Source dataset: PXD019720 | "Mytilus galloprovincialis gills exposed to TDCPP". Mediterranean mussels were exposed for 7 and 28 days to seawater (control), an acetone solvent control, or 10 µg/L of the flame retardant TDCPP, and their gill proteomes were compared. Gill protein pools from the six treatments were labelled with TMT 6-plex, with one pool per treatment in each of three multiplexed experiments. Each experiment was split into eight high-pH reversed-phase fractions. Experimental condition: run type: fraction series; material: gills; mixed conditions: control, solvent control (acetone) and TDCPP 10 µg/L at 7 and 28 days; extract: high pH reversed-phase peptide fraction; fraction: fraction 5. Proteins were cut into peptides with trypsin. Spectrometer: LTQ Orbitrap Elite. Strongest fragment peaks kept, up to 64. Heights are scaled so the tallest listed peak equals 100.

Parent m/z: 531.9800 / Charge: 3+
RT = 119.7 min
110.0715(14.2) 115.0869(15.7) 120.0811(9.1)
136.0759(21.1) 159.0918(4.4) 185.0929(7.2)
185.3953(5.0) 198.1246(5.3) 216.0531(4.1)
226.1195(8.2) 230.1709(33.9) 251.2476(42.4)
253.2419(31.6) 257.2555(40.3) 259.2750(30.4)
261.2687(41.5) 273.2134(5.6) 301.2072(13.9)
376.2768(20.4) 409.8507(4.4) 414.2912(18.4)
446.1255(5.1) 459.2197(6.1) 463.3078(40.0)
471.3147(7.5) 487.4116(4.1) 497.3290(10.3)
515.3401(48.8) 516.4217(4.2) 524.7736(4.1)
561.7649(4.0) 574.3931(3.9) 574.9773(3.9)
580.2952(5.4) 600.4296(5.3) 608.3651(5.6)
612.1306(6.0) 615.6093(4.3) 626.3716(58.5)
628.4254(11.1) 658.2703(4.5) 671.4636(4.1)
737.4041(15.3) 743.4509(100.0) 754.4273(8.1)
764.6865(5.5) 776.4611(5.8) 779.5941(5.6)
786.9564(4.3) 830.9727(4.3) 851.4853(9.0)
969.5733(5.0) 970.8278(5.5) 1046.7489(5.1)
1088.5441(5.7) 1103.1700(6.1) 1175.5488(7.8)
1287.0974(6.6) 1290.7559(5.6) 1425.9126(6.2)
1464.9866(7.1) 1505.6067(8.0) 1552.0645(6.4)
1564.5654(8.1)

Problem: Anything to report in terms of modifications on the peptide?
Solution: Yes, the following: a TMT 6/10/11-plex tag on the N-terminus and a TMT 6/10/11-plex tag on K10.

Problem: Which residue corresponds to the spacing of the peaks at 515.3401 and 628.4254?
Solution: The match is leucine or isoleucine (L/I): gap 113.0853, residue mass 113.0841.

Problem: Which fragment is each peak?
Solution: 376.2768 y1 +K[TMT6plex] | 463.3078 y2 +S | 626.3716 y3 +Y | 754.4273 y4 +Q | 851.4853 y5 +P | 301.2072 b1 +[TMT6plex]-A | 414.2912 b2 +L | 515.3401 b3 +T | 628.4254 b4 +I | 743.4509 b5 +D | 608.3651 y3-H2O | 737.4041 y4-NH3 | 497.3290 b3-H2O | 273.2134 a1 | 600.4296 a4 | 198.1246 int(PQ-CO) | 226.1195 int(PQ) | 136.0759 Y immonium | 230.1709 tag ion

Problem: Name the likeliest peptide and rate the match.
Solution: [TMT6plex]-ALTIDPQYSK[TMT6plex]
ID confidence: near certain, 99%
Alternative assignments: none close